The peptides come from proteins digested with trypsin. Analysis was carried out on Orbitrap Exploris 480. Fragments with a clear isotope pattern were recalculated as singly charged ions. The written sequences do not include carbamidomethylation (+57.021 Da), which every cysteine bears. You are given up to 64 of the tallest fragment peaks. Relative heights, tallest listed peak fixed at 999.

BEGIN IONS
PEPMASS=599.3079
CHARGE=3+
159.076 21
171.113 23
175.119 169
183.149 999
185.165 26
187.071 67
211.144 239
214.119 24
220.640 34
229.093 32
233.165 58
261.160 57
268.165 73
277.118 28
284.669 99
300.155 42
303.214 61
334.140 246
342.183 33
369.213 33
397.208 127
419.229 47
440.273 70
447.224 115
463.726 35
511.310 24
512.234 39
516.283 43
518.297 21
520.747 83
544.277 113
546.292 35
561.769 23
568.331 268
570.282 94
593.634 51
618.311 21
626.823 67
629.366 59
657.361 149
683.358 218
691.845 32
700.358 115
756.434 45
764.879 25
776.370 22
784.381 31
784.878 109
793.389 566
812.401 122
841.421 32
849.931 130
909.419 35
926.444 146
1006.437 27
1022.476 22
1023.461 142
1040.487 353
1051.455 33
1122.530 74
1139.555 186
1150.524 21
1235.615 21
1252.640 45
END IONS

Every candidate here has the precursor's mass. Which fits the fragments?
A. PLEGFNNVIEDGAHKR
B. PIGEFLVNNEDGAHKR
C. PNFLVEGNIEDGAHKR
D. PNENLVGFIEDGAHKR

Choice B (PIGEFLVNNEDGAHKR). b and y ions with a match: 18 for A, 28 for B, 12 for C and 11 for D.

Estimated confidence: high, 99%
Matched peaks: 159.076: internal-GE-CO, 171.113: internal-IG, 175.119: y1+, 183.149: a2+, 187.071: internal-GE, 211.144: b2+, 214.119: internal-VN, 220.640: y3++, 229.093: internal-NN, 233.165: internal-FL-CO, 261.160: internal-FL, 268.165: b3+, 277.118: internal-EF, 284.669: y5++, 300.155: internal-IGE, 303.214: y2+, 334.140: internal-GEF, 342.183: y6++, 369.213: a4+, 397.208: b4+, 440.273: y3+, 447.224: internal-IGEF, 463.726: y8++, 511.310: y4+, 512.234: y9-NH3++, 516.283: a5+, 520.747: y9++, 544.277: b5+, 561.769: y10-NH3++, 568.331: y5+, 570.282: y10++, 593.634: p-NH3+++, 618.311: y11-NH3++, 626.823: y11++, 629.366: a6+, 657.361: b6+, 683.358: y6+, 691.845: y12-NH3++, 700.358: y12++, 756.434: b7+, 764.879: y13++, 784.381: y14-H2O++, 784.878: y14-NH3++, 793.389: y14++, 812.401: y7+, 841.421: y15-NH3++, 849.931: y15++, 909.419: y8-NH3+, 926.444: y8+, 1022.476: y9-H2O+, 1023.461: y9-NH3+, 1040.487: y9+, 1122.530: y10-NH3+, 1139.555: y10+, 1235.615: y11-NH3+, 1252.640: y11+